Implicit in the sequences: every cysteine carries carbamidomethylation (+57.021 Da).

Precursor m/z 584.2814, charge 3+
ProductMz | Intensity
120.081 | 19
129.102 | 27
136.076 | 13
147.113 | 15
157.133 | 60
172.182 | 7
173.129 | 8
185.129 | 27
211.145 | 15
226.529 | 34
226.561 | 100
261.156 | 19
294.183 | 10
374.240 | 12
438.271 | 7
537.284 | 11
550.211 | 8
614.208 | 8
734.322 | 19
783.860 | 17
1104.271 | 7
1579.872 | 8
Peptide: AIVDQEEEKGDWGFK
Estimated probability: 90%
Elemental formula: C78H115N19O27
Share of listed intensity explained: 45%
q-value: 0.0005
Neutral mass: 1749.822 Da
Residues whose order the peaks leave open: A1-I2, D4-D11, W12-G13
Ion assignments: [(120.081, "imm F"), (129.102, "y1-H2O"), (147.113, "y1"), (157.133, "a2"), (185.129, "b2"), (294.183, "y2"), (537.284, "y4"), (734.322, "y12^2"), (783.860, "y13^2")]

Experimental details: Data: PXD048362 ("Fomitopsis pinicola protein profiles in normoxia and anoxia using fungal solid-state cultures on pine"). organism=Fomitopsis pinicola. Digestion was done with trypsin. The experiment used Orbitrap Exploris 480 as its mass spectrometer.